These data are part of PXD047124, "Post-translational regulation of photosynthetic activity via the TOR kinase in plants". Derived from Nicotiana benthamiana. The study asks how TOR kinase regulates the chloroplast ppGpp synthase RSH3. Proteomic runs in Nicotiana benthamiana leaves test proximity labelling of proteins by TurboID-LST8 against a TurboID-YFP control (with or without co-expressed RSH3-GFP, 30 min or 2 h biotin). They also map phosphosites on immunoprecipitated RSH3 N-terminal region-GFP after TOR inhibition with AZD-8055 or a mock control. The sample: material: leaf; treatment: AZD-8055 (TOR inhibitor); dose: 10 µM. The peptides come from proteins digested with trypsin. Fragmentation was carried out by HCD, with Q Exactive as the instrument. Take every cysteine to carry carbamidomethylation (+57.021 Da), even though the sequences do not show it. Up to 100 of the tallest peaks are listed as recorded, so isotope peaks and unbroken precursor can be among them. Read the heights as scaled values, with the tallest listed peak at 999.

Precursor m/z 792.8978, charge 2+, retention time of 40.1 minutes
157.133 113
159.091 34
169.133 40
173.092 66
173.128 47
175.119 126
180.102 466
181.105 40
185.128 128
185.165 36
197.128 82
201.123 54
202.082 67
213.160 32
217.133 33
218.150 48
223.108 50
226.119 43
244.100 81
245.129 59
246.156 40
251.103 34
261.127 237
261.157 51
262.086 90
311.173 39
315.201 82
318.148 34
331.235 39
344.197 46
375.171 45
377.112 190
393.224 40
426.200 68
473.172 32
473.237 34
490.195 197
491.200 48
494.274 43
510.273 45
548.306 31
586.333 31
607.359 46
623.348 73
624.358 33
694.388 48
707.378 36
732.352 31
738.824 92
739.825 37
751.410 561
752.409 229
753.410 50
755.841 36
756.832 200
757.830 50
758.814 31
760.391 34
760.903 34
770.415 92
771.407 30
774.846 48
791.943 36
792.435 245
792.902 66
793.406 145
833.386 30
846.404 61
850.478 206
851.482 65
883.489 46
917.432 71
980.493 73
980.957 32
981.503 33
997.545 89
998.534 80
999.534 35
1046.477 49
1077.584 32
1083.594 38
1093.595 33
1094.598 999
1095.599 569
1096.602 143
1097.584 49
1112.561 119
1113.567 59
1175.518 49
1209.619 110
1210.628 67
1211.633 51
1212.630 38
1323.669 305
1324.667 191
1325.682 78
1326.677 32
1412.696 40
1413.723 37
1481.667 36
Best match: TASNVNDIFYEIAK
Assignment confidence: 0.90
Explained intensity: 10%
Backbone bonds with an ion: 8 of 13
Source protein: Ras-related protein RABF2a-like (LOC107770679, A0A1S3Y064)
Order taken from the database: T1-A2, S3-V5, Y10-E11, A13-K14
Interpreted peaks: b2 = 173.09, y2-NH3 = 201.12, y2 = 218.15, y3 = 331.24, b5 = 473.24, y5 = 623.35, y6 = 770.42, prec^2 = 792.90, y7 = 883.49, y8-H2O = 980.49, y8-H2O isotope = 981.50, y8 = 998.53, y8 isotope = 999.53, y9 = 1112.56, y9 isotope = 1113.57, y12 = 1412.70
Likely interfering peptide: LASYLDKVQALEEANNDLENK, 3+, precursor 793.07. Ions: b2 = 185.13, y2 = 261.16, b5 = 548.31, y6 = 732.35, y8 = 917.43, y9 = 1046.48, y10 = 1175.52